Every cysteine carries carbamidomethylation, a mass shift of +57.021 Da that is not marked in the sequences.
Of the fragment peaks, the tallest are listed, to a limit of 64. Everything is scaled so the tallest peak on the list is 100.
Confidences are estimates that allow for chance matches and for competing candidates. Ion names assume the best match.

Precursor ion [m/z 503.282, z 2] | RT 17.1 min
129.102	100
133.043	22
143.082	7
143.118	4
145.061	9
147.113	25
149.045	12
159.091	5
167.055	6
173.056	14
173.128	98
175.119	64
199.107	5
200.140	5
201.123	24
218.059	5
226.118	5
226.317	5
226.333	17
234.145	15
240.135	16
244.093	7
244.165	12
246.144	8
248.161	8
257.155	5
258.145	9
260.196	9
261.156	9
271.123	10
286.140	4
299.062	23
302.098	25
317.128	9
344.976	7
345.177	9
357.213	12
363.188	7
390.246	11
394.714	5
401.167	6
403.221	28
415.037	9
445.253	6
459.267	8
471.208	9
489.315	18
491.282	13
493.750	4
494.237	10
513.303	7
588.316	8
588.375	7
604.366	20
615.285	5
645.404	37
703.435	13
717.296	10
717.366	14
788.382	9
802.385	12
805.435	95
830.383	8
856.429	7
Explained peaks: 173.128 a2, 805.435 y7, 175.119 y1, 645.404 y6, 403.221 y7++, 201.123 b2, 133.043 imm. C(cam), 489.315 y4, 390.246 y3, 317.128 int(VCG)
Best hit: TVCGVVSKR
Estimated confidence: 0.90
Modified residues: only the fixed ones
Elemental formula: C41H76N14O13S
Calculated mass: 1004.5437 Da
Intensity explained: 40%
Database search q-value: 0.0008
Source protein: Hexokinase-1 (Hk1, P05708)
Position in protein: 821-829
Organism: Rattus norvegicus
Measured neutral mass: 1004.549 Da
Further peaks fit a co-eluting peptide: DGEVIKESK (2+, m/z 502.77): 147.113 y1, 173.056 b2, 234.145 y2, 302.098 b3, 363.188 y3, 401.167 b4, 491.282 y4, 604.366 y5, 703.435 y6

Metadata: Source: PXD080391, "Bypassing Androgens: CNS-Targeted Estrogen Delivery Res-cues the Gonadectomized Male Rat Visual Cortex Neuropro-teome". The sample analysed here came from Rattus norvegicus. The proteins underwent trypsin digestion. Instrument used: Orbitrap Exploris 480.